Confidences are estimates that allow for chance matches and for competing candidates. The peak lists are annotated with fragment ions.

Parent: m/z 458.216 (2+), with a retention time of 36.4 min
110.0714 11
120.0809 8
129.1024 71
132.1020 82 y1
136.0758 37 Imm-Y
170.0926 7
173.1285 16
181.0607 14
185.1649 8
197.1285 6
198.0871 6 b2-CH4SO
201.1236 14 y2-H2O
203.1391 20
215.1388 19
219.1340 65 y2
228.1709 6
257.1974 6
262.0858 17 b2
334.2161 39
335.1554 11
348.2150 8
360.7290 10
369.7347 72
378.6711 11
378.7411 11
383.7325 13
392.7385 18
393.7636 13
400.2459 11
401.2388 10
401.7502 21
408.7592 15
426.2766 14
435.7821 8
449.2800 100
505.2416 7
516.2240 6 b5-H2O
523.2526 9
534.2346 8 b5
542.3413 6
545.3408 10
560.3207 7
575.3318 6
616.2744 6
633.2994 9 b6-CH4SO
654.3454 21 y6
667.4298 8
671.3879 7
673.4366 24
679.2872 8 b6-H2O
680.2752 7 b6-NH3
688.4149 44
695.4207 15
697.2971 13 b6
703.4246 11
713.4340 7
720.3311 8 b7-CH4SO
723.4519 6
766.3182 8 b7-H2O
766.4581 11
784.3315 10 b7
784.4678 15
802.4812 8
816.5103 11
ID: NM[+15.9949]KGSYSL, probability 99%
Modified residues: oxidation on M2
Elemental formula: C38H62N10O14S
Share of listed intensity explained: 29%
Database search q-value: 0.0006
Protein's organism: Homo sapiens

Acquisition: Source species: Homo sapiens. Conditions of this sample: extract: HLA-I bound peptides (immunoprecipitation). Enzyme: none (no digestion step). Mass spectrometer: Orbitrap Fusion Lumos. Fragmentation method: HCD.